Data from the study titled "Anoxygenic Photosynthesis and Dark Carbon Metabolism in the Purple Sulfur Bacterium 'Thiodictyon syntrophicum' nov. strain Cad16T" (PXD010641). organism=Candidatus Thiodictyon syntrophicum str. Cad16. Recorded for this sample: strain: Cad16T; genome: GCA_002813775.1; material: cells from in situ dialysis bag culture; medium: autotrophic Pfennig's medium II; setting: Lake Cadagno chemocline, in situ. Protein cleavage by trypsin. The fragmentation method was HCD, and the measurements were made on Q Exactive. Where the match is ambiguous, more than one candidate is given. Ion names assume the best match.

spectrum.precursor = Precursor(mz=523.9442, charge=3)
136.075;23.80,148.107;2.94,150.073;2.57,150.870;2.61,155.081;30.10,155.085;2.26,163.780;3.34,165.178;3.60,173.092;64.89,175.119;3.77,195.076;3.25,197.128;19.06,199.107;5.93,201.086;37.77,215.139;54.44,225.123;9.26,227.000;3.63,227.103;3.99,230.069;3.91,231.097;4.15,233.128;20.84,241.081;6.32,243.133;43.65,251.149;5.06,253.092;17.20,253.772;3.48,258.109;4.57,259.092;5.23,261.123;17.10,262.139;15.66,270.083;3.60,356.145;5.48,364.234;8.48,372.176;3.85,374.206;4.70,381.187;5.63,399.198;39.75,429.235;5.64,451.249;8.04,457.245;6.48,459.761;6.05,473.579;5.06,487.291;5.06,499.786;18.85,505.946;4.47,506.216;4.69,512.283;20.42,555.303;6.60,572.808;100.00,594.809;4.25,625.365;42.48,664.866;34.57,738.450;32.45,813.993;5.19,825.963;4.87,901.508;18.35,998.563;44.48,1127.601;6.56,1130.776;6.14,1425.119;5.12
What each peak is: 262.139: y2; 399.198: y3; 512.283: y4; 625.365: y5; 738.450: y6; 901.508: y7; 998.563: y8; 499.786: y8^2; 1127.601: y9; 201.086: b2; 381.187: y3-H2O; 555.303: y9-H2O^2; 173.092: a2; 199.107: internal EP-CO; 215.139: internal EL-CO; 225.123: internal EL-H2O; 227.103: internal EP; 231.097: internal EE-CO; 233.128: internal PY-CO; 241.081: internal EE-H2O; 243.133: internal EL; 251.149: internal LH; 253.092: internal HD; 259.092: internal EE; 261.123: internal PY; 356.145: internal EEP; 364.234: internal LLH; 372.176: internal ELE; 374.206: internal PYI; 487.291: internal PYIL; 136.075: immonium Y
Ranked matches:
* AELEEPYILLHDK, probability 99%
Monoisotopic mass: 1568.8086 Da; Protein match: Chaperonin GroEL (groEL, A0A2K8UEQ2); Residues: 213-225; Observed mass: 1568.811 Da